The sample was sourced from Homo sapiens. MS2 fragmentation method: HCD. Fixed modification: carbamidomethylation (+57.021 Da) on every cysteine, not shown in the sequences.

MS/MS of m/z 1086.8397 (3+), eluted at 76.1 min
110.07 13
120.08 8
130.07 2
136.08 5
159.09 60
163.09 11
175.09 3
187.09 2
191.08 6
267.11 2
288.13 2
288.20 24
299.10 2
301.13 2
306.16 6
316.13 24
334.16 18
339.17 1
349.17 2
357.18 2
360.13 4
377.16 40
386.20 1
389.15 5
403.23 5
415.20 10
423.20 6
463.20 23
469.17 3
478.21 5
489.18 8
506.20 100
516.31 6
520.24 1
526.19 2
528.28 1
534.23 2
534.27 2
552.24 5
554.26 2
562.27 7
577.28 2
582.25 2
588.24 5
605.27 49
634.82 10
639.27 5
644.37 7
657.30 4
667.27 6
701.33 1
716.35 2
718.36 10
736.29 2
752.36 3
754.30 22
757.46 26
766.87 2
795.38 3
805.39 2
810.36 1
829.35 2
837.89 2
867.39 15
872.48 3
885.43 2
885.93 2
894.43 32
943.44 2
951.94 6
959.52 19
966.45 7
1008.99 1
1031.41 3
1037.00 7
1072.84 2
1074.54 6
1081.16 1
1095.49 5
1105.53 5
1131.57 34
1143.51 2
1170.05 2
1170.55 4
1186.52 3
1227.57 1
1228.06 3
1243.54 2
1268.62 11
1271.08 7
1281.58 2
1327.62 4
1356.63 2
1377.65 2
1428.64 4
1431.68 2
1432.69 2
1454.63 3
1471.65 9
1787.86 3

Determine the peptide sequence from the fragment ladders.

The neutral mass is 3257.497 Da for the 3+ precursor at m/z 1086.8397.

y ions: C-terminus first, starting mass water plus a proton (19.018):
y2 288.20: +269.18 = a gap that fits L/I + R (order open)
y3 403.23: +115.03 = D
y4 516.31: +113.08 = L/I
y5 644.37: +128.06 = Q
y6 757.46: +113.09 = L/I
y7 872.48: +115.02 = D
y8 959.52: +87.04 = S
y9 1074.54: +115.02 = D
y10 1131.57: +57.03 = G
y11 1268.62: +137.05 = H
y12 1431.68: +163.06 = Y
y? 1787.86: +356.18 = a gap, left open
From the last y ion to the whole peptide (MH+): 1470.64 = a gap, left open

b series, read from the N-terminus, starting from a proton (1.007):
b1 191.08: +190.07 = F with the terminal +43.01
b2 377.16: +186.08 = W
b3 506.20: +129.04 = E
b4 605.27: +99.07 = V
b5 718.36: +113.09 = L/I
b6 805.39: +87.03 = S
b? 1186.52: +381.13 = a gap, left open
b? 1243.54: +57.02 = G
b? 1356.63: +113.09 = L/I
b? 1471.65: +115.02 = D

Together the steps give [Carbamyl]-FWEVLS(381.13 Da)GLD(356.18 Da)YHGDSDLQLD(269.18 Da), with each open stretch written as its mass. L stands for leucine or isoleucine, which have the same mass.

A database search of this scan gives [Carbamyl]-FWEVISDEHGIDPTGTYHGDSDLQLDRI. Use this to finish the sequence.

381.13 Da is DEH, whose residues add up to 381.128.
356.18 Da is PTGT, whose residues add up to 356.170.
269.18 Da is RI, whose residues add up to 269.185.
The peptide's calculated mass is 3257.490 Da.

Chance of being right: 0.99
Explained peaks:
288.20 → y2
403.23 → y3
516.31 → y4
644.37 → y5
757.46 → y6
872.48 → y7
959.52 → y8
1074.54 → y9
1131.57 → y10
1268.62 → y11
634.82 → y11^2
1431.68 → y12
716.35 → y12^2
766.87 → y13^2
795.38 → y14^2
1787.86 → y16
894.43 → y16^2
951.94 → y17^2
1037.00 → y19^2
1105.53 → y20^2
1170.05 → y21^2
1227.57 → y22^2
1271.08 → y23^2
1327.62 → y24^2
191.08 → b1
377.16 → b2
506.20 → b3
605.27 → b4
718.36 → b5
805.39 → b6
1186.52 → b9
1243.54 → b10
1356.63 → b11
1471.65 → b12
1428.64 → b25^2
386.20 → y3-NH3
885.43 → y16-H2O^2
943.44 → y17-NH3^2
163.09 → a1
349.17 → a2
478.21 → a3
577.28 → a4
1081.16 → precursor-NH3^3
267.11 → int(EH)
288.13 → int(WE-CO)
301.13 → int(YH)
316.13 → int(WE)
357.18 → int(DLQ)
415.20 → int(WEV)
423.20 → int(HGID)
469.17 → int(SDEH)
520.24 → int(PTGTY)
528.28 → int(WEVI)
657.30 → int(PTGTYH)
110.07 → imm H
120.08 → imm F
136.08 → imm Y
159.09 → imm W
885.93 → y16-H2O^2+i
1170.55 → y21^2+i
1228.06 → y22^2+i
1432.69 → y12+i